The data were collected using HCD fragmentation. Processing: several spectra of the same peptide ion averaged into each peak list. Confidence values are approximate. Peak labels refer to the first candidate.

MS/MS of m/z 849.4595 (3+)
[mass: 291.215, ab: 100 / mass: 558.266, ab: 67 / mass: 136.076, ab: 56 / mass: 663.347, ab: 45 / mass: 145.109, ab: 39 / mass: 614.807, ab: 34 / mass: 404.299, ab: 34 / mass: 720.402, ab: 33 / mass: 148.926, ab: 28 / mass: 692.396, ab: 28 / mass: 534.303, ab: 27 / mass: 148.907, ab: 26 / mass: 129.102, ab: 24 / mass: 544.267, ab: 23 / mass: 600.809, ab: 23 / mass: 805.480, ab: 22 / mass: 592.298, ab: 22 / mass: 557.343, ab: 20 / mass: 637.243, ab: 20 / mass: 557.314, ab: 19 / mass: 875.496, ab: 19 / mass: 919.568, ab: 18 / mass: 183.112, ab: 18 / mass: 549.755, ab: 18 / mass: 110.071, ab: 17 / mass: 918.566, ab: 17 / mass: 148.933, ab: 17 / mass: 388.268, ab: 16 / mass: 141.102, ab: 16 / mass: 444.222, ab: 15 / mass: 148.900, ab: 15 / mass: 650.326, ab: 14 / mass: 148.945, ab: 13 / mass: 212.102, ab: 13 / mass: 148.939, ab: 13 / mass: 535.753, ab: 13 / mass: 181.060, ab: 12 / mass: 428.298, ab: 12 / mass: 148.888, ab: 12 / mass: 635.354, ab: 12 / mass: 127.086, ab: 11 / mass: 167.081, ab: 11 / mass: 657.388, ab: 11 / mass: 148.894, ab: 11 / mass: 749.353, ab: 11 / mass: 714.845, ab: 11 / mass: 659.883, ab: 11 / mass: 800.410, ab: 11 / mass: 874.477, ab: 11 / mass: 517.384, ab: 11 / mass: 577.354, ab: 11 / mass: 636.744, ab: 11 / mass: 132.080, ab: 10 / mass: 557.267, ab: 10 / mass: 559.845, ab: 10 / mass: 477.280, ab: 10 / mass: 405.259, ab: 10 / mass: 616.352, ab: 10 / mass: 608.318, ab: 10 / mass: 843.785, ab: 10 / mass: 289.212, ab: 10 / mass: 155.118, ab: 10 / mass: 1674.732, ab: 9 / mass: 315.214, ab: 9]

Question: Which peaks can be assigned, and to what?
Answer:
291.215  y1+ +K(itraq4)
692.396  y4+ +MNR
805.480  y5+ +I
918.566  y6+ +L
559.845  y8++ +SI
659.883  y10++ +AE
405.259  b2+ +(itraq4)-IF
534.303  b3+ +E
663.347  b4+ +E
800.410  b5+ +H
444.222  b6++ +S
558.266  b8++ +NN
614.807  b9++ +I
650.326  b10++ +A
714.845  b11++ +E
549.755  b8-NH3++
749.353  b12-H2O++
635.354  a4+
843.785  parent-NH3+++
110.071  immonium H
145.109  whole tag
919.568  y6+ iso1

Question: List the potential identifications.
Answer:
#1 (itraq4)-IFEEHSNNIAESILIMNRK(itraq4), probability 0.99

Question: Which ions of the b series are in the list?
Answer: b2, b3, b4, b5, b6, b8, b9, b10 and b11.

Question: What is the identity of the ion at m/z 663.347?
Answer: What appears at m/z 663.347 is b4+, namely the first 4 residues (IFEE), charge 1+.

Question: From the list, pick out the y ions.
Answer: y1, y4, y5, y6, y8 and y10.